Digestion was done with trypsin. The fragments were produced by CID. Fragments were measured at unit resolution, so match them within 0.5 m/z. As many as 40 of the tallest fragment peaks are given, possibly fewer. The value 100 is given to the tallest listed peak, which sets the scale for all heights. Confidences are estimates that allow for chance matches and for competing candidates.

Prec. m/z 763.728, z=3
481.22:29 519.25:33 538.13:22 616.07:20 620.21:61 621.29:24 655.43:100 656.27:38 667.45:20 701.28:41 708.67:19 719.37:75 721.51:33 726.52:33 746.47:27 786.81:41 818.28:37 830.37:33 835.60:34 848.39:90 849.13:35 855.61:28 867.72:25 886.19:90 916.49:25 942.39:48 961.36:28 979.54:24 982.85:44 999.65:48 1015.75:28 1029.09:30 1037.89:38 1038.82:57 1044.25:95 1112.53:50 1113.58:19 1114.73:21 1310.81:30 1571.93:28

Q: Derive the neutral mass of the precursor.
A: Taking the proton mass 1.00728 off the m/z and then multiplying by 3 gives 2288.162 Da.

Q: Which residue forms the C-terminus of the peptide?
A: Lysine, written K.

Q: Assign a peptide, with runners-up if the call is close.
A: TLIDLVAESGISELEVTEGEGK, 0.99

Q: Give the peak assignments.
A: 655.43 b(6) | 886.19 b(17)²⁺ | 848.39 y(8) | 719.37 y(7) | 620.21 y(6) | 1112.53 b(11) | 999.65 b(10) | 942.39 b(9) | 656.27 b(6) iso1 | 1037.89 y(20)²⁺ | 818.28 y(16)²⁺ | 835.60 b(16)²⁺ | 519.25 y(5) | 721.51 b(14)²⁺ | 726.52 b(7) | 1310.81 b(13)-H2O | 1029.09 y(20)-H2O²⁺ | 481.22 y(9)²⁺ | 961.36 y(9) | 855.61 b(8) | 867.72 y(17)²⁺ | 621.29 y(6) iso1 | 1113.58 b(11) iso1

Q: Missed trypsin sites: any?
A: Zero missed sites.

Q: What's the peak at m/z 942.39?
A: At m/z 942.39: b(9), corresponding to the first 9 residues (TLIDLVAES), charge 1+.